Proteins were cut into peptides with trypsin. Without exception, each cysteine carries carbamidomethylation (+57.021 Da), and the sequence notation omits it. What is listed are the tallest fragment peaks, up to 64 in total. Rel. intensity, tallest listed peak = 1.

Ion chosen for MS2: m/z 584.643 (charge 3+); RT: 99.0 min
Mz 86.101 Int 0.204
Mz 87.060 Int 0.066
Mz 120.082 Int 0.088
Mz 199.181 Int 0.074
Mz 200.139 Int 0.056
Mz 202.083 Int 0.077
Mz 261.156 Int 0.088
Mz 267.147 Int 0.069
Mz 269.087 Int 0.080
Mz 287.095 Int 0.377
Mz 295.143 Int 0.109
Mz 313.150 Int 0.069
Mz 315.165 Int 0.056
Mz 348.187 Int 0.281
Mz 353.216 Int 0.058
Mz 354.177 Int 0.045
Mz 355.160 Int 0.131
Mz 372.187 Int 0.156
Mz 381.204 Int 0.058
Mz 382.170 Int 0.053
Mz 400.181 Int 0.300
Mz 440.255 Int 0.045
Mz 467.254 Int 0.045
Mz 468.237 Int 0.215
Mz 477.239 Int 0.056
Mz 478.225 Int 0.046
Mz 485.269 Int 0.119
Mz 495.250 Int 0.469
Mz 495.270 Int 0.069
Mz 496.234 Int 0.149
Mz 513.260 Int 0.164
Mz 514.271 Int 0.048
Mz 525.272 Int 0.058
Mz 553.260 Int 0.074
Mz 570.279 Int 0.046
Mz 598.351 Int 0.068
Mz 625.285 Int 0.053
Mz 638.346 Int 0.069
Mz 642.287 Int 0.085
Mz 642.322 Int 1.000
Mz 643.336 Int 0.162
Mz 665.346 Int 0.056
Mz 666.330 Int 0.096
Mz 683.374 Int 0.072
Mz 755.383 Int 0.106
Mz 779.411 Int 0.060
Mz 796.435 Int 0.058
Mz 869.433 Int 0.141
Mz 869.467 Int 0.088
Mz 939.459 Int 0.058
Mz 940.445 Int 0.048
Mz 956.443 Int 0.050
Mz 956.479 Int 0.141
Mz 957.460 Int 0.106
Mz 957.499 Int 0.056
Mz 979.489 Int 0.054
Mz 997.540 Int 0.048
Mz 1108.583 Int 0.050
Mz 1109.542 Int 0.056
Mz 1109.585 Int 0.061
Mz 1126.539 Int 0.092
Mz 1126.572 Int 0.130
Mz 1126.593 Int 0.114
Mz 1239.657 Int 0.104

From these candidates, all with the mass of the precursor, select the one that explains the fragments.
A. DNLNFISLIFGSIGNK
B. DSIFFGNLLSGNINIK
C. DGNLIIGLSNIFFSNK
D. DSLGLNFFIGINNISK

The answer is DGNLIIGLSNIFFSNK, option C. Matches (b and y ions) = 1 for A, 0 for B, 13 for C and 0 for D.

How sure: 0.99
Peak assignments: 642.322 (y5+); 495.250 (y4+); 287.095 (b3+); 400.181 (b4+); 348.187 (y3+); 513.260 (b5+); 372.187 (a4+); 496.234 (b5-NH3+); 956.479 (y8+); 485.269 (a5+); 1126.593 (y10+); 295.143 (int FF); 1239.657 (y11+); 869.467 (y7+); 120.082 (immonium F); 261.156 (y2+); 269.087 (b3-H2O+); 202.083 (int SN); 683.374 (b7+); 313.150 (y5-NH3++); 267.147 (int FF-CO); 1109.585 (y10-H2O+ isotope); 939.459 (y8-NH3+); 315.165 (int LSN); 477.239 (y4-H2O+); 1109.542 (y10-NH3+); 382.170 (b4-H2O+); 1108.583 (y10-H2O+); 997.540 (b10+); 478.225 (y4-NH3+)